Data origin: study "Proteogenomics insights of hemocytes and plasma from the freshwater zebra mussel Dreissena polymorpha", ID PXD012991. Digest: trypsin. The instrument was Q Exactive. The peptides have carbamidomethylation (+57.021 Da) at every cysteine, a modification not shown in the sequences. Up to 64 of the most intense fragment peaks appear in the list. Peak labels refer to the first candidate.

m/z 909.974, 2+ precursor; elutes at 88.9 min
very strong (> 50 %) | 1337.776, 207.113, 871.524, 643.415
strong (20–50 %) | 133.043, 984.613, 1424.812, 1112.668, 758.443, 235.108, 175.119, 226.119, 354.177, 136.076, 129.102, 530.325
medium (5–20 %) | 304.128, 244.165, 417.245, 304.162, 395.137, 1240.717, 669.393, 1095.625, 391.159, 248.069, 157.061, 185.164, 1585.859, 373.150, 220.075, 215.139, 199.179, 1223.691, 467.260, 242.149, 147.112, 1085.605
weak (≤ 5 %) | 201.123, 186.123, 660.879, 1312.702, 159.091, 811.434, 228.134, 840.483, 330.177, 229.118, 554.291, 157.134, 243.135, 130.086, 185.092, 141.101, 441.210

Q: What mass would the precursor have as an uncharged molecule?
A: M = (m/z − 1.00728) × 2 = 1817.933 Da.

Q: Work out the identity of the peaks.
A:
175.119 → y(1)
304.162 → y(2)
417.245 → y(3)
530.325 → y(4)
643.415 → y(5)
758.443 → y(6)
871.524 → y(7)
984.613 → y(8)
1112.668 → y(9)
1240.717 → y(10)
1337.776 → y(11)
669.393 → y(11)²⁺
1424.812 → y(12)
235.108 → b(2)
395.137 → b(3)
1223.691 → y(10)-NH3
660.879 → y(11)-NH3²⁺
207.113 → a(2)
185.092 → internal SP
201.123 → internal LD-CO
215.139 → internal IE-CO
220.075 → internal CS-CO
226.119 → internal PQ
229.118 → internal LD
242.149 → internal QL
243.135 → internal IE
248.069 → internal CS
354.177 → internal PQQ
441.210 → internal SPQQ
467.260 → internal PQQL
133.043 → immonium C(cam)

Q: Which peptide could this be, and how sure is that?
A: SFCSPQQLLDLLIER
Posterior probability: 99%

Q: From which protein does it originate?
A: Son of sevenless (DPMN_095605, A0A9D4R3Z7), residues 633 to 647.

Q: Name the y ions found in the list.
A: y1, y2, y3, y4, y5, y6, y7, y8, y9, y10, y11 and y12.

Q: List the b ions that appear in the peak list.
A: b2 and b3.